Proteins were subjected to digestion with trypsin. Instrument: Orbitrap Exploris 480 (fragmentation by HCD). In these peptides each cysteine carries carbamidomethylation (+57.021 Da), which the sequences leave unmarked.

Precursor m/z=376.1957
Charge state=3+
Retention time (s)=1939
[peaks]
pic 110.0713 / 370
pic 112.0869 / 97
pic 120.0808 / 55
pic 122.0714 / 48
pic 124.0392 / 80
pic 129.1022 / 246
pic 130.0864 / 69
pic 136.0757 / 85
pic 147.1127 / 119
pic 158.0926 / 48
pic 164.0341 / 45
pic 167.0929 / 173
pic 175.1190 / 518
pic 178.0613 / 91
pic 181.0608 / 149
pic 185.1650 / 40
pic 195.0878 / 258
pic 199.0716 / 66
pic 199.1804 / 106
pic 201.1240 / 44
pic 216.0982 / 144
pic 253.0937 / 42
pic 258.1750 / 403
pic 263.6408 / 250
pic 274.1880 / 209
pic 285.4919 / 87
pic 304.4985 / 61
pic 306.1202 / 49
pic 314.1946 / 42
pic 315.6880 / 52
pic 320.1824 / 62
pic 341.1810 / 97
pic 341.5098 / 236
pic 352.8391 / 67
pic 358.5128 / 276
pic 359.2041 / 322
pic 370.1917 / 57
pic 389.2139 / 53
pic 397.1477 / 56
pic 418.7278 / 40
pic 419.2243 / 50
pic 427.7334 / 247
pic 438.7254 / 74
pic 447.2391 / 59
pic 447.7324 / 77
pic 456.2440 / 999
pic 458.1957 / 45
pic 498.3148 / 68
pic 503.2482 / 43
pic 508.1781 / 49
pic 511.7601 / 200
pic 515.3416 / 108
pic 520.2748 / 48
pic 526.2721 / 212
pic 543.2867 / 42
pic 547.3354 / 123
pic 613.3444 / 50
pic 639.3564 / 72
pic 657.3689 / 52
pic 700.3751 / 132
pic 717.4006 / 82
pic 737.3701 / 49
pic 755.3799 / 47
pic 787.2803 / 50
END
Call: SQGHSDALRR 65%; or SQGHSDAIRR 35%
Leucine and isoleucine cannot be told apart here.
Peak annotations (top candidate): 175.1190 = y1 | 515.3416 = y4 | 258.1750 = y4 2+ | 315.6880 = y5 2+ | 717.4006 = y6 | 359.2041 = y6 2+ | 427.7334 = y7 2+ | 285.4919 = y7 3+ | 456.2440 = y8 2+ | 304.4985 = y8 3+ | 520.2748 = y9 2+ | 216.0982 = b2 | 158.0926 = y1-NH3 | 314.1946 = y2-NH3 | 498.3148 = y4-NH3 | 613.3444 = y5-NH3 | 700.3751 = y6-NH3 | 418.7278 = y7-H2O 2+ | 419.2243 = y7-NH3 2+ | 447.2391 = y8-H2O 2+ | 447.7324 = y8-NH3 2+ | 511.7601 = y9-NH3 2+ | 199.0716 = b2-NH3 | 370.1917 = p-H2O 3+ | 167.0929 = internal GH-CO | 195.0878 = internal GH | 397.1477 = internal GHSD | 110.0713 = imm. H | 112.0869 = imm. R-NH3